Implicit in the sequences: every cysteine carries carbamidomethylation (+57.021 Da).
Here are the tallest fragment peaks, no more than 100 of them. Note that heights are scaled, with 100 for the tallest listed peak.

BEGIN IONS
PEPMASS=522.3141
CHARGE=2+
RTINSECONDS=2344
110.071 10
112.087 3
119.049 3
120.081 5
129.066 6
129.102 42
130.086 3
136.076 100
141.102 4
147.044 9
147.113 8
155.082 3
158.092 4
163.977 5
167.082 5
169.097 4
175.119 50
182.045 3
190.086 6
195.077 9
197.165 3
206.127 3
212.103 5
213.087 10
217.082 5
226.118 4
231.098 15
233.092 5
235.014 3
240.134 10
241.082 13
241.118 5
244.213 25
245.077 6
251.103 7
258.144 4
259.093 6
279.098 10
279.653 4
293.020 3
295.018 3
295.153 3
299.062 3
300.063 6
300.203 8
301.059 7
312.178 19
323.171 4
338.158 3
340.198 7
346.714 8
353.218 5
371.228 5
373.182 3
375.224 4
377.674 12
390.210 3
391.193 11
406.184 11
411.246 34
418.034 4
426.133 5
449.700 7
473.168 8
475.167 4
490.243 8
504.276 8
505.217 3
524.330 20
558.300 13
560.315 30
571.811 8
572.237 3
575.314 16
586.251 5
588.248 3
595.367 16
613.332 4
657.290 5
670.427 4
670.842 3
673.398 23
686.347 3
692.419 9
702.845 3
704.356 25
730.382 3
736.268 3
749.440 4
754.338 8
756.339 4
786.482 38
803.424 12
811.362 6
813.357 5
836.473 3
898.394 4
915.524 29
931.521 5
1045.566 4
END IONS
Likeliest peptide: KELIGINTR (secure, 99%)
Modified residues: none | Molecular formula: C45H82N14O14 | Calculated mass: 1042.6135 Da | Explained intensity: 22%
Peak annotations:
112.087 → Imm-R-17
158.092 → y1-17
175.119 → y1
240.134 → b2-18
241.118 → b2-17
258.144 → b2
353.218 → b3-18
371.228 → b3
373.182 → y3-17
390.210 → y3
560.315 → y5
673.398 → y6
786.482 → y7
915.524 → y8
Apparently also in the isolation window: YDM(+15.99)PNKVEAITDR, charge 3, m/z 523.25; its peaks: b2 279.098, y3 391.193, b3 426.133, y4 504.276, y5 575.314, y6 704.356, y7 803.424, y8 931.521, y9 1045.566

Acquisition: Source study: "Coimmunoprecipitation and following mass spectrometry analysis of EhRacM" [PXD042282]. The sample originates from Entamoeba histolytica HM-1:IMSS. Conditions of this sample: strain: HM-1:IMSS; material: trophozoites; genotype: HA-EhRacM overexpression; treatment: DSP crosslinking; medium: BIS medium; extract: anti-HA co-immunoprecipitation eluate. Proteolysis: trypsin. Spectra from Orbitrap Fusion Lumos.